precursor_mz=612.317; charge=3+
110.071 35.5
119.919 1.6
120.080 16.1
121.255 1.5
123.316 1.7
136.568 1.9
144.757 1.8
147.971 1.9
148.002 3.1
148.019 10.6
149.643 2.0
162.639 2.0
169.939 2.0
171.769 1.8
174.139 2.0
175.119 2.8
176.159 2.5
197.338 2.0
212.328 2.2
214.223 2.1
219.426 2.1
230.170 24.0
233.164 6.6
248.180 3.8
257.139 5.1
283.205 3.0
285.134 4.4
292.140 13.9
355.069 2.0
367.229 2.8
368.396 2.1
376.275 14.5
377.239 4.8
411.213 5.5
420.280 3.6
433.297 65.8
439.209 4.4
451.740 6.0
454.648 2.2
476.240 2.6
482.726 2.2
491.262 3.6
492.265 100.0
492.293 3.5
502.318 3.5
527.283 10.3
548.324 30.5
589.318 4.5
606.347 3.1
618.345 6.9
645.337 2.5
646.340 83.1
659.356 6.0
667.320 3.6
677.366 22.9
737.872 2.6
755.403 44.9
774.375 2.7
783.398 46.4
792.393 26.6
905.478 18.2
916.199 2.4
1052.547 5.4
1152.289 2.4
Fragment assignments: 376.28 = y1 +K(tmt), 433.30 = y2 +G, 548.32 = y3 +N(deam), 677.37 = y4 +E, 792.39 = y5 +D, 905.48 = y6 +L, 1052.55 = y7 +F, 377.24 = b1 +(tmt)-F, 492.27 = b2 +D, 589.32 = b3 +P, 646.34 = b4 +G, 783.40 = b5 +H, 659.36 = y4-H2O, 618.35 = a4, 755.40 = a5, 257.14 = internal HF-CO, 285.13 = internal HF, 292.14 = internal PGH, 439.21 = internal PGHF, 667.32 = internal PGHFLD, 110.07 = imm H, 120.08 = imm F, 230.17 = cleaved tag
Top candidate: (tmt)-FDPGHFLDEN(deam)GK(tmt)
Probability correct: 99%
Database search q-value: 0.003
Order taken from the database: none

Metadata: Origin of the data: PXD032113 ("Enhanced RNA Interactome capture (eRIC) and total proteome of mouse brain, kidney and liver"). The specimen is from Mus musculus. Peptides were generated by digestion with trypsin. Instrument used: Orbitrap Fusion Lumos.